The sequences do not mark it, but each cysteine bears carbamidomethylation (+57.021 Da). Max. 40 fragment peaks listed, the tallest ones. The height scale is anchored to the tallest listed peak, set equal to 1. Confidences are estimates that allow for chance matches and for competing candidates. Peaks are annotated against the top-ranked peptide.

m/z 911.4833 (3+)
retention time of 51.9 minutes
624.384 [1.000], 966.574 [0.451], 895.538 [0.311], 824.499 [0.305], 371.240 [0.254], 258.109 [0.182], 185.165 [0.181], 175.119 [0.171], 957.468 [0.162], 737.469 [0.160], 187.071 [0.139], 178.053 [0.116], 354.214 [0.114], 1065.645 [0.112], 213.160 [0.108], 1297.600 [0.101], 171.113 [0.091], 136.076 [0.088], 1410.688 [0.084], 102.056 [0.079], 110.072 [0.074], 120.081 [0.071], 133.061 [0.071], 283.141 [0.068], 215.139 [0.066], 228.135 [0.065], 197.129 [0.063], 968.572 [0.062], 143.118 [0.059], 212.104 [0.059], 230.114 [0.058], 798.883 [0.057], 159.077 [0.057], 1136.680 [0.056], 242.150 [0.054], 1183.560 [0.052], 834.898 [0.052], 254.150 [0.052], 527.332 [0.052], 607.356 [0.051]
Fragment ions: 102.056 -> imm(E), 110.072 -> imm(H), 136.076 -> imm(Y), 143.118 -> internal GL-CO, 159.077 -> internal AS, 171.113 -> internal GL, 175.119 -> y1, 185.165 -> a2, 187.071 -> internal EG, 197.129 -> internal VP, 212.104 -> internal AAS-H2O, 213.160 -> b2, 215.139 -> internal LT, 228.135 -> internal GGL, 230.114 -> internal AAS, 242.150 -> internal AVA, 254.150 -> internal PGV, 258.109 -> internal GEA, 354.214 -> y3-NH3, 371.240 -> y3, 527.332 -> y5, 607.356 -> y6-NH3, 624.384 -> y6, 737.469 -> y7, 798.883 -> b15^2, 824.499 -> y8, 895.538 -> y9, 957.468 -> b8, 966.574 -> y10, 1065.645 -> y11, 1136.680 -> y12, 1183.560 -> b10, 1297.600 -> b12, 1410.688 -> b13
Assignment: VLTVEDHYPEGGLGEAVAASLPGVPVR (very high)
Error: +3.6 ppm; Intensity explained: 92%; Residues whose order the peaks leave open: V1-L2, T3-Y8, P9-E10, G14-E15, G23-V24, P25-V26

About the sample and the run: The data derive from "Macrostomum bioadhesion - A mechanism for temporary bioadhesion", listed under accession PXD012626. Derived from Macrostomum lignano. Recorded for this sample: strain: DV1; material: tail tissue; extract: deglycosylated. Digestion: trypsin. Fragmentation: HCD; instrument: Q Exactive.